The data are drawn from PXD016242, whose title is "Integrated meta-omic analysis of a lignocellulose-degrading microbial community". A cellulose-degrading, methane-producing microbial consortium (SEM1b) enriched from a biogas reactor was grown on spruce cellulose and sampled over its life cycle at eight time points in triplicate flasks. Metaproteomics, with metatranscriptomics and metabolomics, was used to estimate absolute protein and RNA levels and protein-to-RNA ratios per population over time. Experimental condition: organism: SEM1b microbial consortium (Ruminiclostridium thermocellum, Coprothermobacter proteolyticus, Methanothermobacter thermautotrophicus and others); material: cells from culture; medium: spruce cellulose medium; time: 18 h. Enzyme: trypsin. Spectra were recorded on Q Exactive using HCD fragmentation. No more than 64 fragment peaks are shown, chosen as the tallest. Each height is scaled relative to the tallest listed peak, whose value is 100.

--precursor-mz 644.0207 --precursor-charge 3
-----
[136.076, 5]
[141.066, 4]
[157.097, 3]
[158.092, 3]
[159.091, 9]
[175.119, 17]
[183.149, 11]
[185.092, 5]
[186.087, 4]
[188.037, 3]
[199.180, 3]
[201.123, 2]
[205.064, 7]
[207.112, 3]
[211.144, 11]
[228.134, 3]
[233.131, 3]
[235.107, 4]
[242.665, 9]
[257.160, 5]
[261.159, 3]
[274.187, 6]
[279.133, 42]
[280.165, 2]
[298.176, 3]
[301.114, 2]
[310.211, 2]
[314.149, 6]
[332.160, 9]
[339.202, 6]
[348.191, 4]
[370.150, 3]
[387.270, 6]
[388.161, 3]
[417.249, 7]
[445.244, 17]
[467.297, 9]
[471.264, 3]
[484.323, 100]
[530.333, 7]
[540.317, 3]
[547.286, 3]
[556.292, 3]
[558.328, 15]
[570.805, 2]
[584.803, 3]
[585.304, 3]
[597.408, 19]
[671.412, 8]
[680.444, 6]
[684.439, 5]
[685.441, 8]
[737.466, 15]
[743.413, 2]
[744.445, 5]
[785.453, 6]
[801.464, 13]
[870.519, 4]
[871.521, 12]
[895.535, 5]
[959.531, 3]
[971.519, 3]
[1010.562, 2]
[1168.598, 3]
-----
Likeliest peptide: LPSFLINADGTGM(ox)IPIVR - 0.99
Monoisotopic mass: 1929.0394 Da
Share of listed intensity explained: 75%
Bonds covered: 14 of 17
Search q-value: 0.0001
Measured neutral mass: 1929.040 Da
Residues the ladder does not order: L1-P2, A8-D9, G10-T11
Peak labels: y1 at 175.119, y2 at 274.187, y3 at 387.270, y4 at 484.323, y4(2+) at 242.665, y5 at 597.408, y6 at 744.445, y7 at 801.464, y9 at 959.531, y14(2+) at 743.413, b2 at 211.144, b3 at 298.176, b4 at 445.244, b5 at 558.328, b6 at 671.412, b7 at 785.453, b9 at 971.519, y1-NH3 at 158.092, y2-NH3 at 257.160, y4-NH3 at 467.297, y6-CH4SO at 680.444, y7-CH4SO at 737.466, y9-CH4SO at 895.535, y9-H2O(2+) at 471.264, y10-CH4SO at 1010.562, b3-H2O at 280.165, b5-H2O at 540.317, b12-H2O at 1168.598, a2 at 183.149, a4 at 417.249, a5 at 530.333, int. PS-CO at 157.097, int. PS at 185.092, int. NA at 186.087, int. GM(ox) at 205.064, int. SF-CO at 207.112, int. IN at 228.134, int. SF at 235.107, int. FL at 261.159, int. NAD at 301.114, int. PIV at 310.211, int. PSF-H2O at 314.149, int. PSF at 332.160, int. SFL at 348.191